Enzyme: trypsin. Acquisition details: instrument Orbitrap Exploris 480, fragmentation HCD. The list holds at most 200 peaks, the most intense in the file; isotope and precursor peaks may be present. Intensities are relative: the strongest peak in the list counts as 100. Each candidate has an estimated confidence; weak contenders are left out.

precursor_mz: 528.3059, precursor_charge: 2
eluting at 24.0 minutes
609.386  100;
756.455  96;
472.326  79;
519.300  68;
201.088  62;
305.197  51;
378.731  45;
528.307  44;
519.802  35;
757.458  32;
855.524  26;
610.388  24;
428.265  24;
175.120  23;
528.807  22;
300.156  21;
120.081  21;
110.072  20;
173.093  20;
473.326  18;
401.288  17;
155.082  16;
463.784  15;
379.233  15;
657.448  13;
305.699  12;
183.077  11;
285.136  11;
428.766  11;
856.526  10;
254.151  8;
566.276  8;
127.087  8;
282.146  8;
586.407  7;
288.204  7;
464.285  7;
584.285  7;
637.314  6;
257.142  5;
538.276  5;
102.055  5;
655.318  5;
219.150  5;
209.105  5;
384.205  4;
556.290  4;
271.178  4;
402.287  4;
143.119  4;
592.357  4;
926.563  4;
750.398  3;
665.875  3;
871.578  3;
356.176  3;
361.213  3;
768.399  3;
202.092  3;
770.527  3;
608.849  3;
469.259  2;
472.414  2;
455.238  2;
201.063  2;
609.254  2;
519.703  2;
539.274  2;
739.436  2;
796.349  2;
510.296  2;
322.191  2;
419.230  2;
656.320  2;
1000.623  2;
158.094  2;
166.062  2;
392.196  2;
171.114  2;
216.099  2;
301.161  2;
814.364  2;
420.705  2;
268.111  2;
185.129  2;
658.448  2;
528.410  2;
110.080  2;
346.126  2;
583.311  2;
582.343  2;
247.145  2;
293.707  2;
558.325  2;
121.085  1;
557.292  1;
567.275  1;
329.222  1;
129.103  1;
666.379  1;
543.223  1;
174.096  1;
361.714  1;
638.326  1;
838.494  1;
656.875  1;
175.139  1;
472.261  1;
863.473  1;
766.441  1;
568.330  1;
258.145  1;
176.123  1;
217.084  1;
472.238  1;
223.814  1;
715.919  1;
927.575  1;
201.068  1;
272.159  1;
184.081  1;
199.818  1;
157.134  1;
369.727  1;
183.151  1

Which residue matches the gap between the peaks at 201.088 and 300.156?
The residue mass of valine (V) is 99.068, which matches the gap of 99.068.

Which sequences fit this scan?
EAVFHAILR
How sure: almost certain

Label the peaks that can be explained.
175.120 y1 | 288.204 y2 | 401.288 y3 | 472.326 y4 | 609.386 y5 | 305.197 y5²⁺ | 756.455 y6 | 378.731 y6²⁺ | 855.524 y7 | 428.265 y7²⁺ | 926.563 y8 | 463.784 y8²⁺ | 201.088 b2 | 300.156 b3 | 584.285 b5 | 655.318 b6 | 158.094 y1-NH3 | 271.178 y2-NH3 | 592.357 y5-NH3 | 838.494 y7-NH3 | 183.077 b2-H2O | 282.146 b3-H2O | 566.276 b5-H2O | 637.314 b6-H2O | 750.398 b7-H2O | 863.473 b8-H2O | 102.055 a1 | 173.093 a2 | 272.159 a3 | 556.290 a5 | 519.300 precursor-H2O²⁺ | 528.307 precursor²⁺ | 143.119 int. AV-CO | 157.134 int. AI-CO | 171.114 int. AV | 185.129 int. AI | 209.105 int. HA | 219.150 int. VF-CO | 247.145 int. VF | 257.142 int. FH-CO | 285.136 int. FH | 322.191 int. HAI | 356.176 int. FHA | 384.205 int. VFH | 469.259 int. FHAI | 110.072 imm H | 120.081 imm F | 121.085 imm F M+1 | 174.096 a2 M+1 | 176.123 y1 M+1 | 184.081 b2-H2O M+1 | 202.092 b2 M+1 | 258.145 int. FH-CO M+1 | 301.161 b3 M+1 | 305.699 y5²⁺ M+1 | 379.233 y6²⁺ M+1 | 428.766 y7²⁺ M+1 | 464.285 y8²⁺ M+1 | 473.326 y4 M+1 | 519.802 precursor-H2O²⁺ M+1 | 528.807 precursor²⁺ M+1 | 557.292 a5 M+1 | 567.275 b5-H2O M+1 | 610.388 y5 M+1 | 656.320 b6 M+1 | 757.458 y6 M+1 | 856.526 y7 M+1 | 927.575 y8 M+1

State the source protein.
sulfate adenylyltransferase (sat, A0A6N7IR22, Desulfofundulus thermobenzoicus), residues 279 to 287 (not unique: other genes encoding it, 1).

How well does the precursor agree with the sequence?
Error in ppm: +4.6 (calculated m/z 528.3035).

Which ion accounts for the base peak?
m/z 609.386 represents y5, namely the last 5 residues (HAILR), charge 1+.

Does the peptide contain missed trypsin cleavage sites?
Missed sites: 0.